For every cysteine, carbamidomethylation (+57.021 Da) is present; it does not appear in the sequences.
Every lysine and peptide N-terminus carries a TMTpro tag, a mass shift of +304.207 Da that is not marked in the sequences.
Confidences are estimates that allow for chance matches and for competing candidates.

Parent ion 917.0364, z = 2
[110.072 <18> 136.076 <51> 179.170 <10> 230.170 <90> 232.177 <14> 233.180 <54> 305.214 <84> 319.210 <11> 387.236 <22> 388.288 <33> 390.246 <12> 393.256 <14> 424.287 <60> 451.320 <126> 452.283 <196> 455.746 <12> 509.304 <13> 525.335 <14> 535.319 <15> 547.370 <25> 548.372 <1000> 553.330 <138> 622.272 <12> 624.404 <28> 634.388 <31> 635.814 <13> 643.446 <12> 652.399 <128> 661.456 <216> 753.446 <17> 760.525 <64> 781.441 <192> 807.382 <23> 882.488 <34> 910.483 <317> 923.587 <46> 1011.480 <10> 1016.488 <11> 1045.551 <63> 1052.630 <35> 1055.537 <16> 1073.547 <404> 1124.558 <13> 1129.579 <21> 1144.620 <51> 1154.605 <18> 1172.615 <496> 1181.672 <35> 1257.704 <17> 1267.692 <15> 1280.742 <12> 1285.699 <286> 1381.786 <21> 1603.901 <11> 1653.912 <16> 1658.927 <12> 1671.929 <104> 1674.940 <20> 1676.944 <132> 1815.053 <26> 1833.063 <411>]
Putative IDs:
* FTVEEYVLPK (confidence 99%)
Elemental formula: C75[13C]14H139N13[15N]4O23
Calculated mass: 1832.0581 Da
Backbone bonds with an ion: 9 of 9
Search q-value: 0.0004
From protein: Alpha-2-macroglobulin-like protein 1 (LOC103063139, A0A9F5J6T7)
Organism: Python bivittatus
Measured neutral mass: 1832.058 Da
Order not fixed by the main ion series: none
Fragment ions:
* 136.076 = immonium Y
* 305.214 = cleaved tag
* 424.287 = a(1)
* 451.320 = y(1)
* 452.283 = b(1)
* 525.335 = a(2)
* 535.319 = b(2)-H2O
* 548.372 = y(2)
* 553.330 = b(2)
* 624.404 = a(3)
* 634.388 = b(3)-H2O
* 643.446 = y(3)-H2O
* 652.399 = b(3)
* 661.456 = y(3)
* 753.446 = a(4)
* 760.525 = y(4)
* 781.441 = b(4)
* 882.488 = a(5)
* 910.483 = b(5)
* 923.587 = y(5)
* 1045.551 = a(6)
* 1052.630 = y(6)
* 1055.537 = b(6)-H2O
* 1073.547 = b(6)
* 1144.620 = a(7)
* 1154.605 = b(7)-H2O
* 1172.615 = b(7)
* 1181.672 = y(7)
* 1257.704 = a(8)
* 1267.692 = b(8)-H2O
* 1280.742 = y(8)
* 1285.699 = b(8)
* 1381.786 = y(9)
* 1833.063 = precursor

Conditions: The sample was sourced from Python bivittatus. The sample: material: heart ventricle tissue; mixed: pooled feeding timepoints (TMT multiplex). Cleaved with trypsin. Data were collected on Q Exactive HF-X. Peaks come from MaxQuant's processed lists, in which most multiply charged fragments are given as 1+.